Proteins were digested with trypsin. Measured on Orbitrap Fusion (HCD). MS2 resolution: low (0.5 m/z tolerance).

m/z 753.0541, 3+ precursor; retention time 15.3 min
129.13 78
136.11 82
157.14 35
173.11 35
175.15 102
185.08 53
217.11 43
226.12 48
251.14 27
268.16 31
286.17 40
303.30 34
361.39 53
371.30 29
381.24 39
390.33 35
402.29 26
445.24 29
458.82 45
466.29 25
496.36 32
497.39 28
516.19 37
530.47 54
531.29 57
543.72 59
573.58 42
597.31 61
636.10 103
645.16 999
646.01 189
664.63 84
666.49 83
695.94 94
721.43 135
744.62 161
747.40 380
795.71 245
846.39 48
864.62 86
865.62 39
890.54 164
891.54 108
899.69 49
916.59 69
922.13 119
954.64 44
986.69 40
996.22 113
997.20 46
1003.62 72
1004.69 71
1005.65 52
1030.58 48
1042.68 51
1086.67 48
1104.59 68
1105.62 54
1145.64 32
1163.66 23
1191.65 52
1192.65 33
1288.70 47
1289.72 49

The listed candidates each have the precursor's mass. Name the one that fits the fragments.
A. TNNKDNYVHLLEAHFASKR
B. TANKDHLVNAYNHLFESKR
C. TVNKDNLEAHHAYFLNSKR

Choice B, TANKDHLVNAYNHLFESKR. Ion matches (b and y): 7 for A, 16 for B and 4 for C.

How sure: confident, 99%
Fragment assignments:
136.11,imm(Y)
157.14,y1-H2O
173.11,b2
175.15,y1
303.30,y2
458.82,y7(2+)
530.47,b5
597.31,y9(2+)
666.49,y5
695.94,y17(3+)
747.40,parent-H2O(3+)
864.62,y14(2+)
916.59,y7
922.13,y15(2+)
1030.58,y8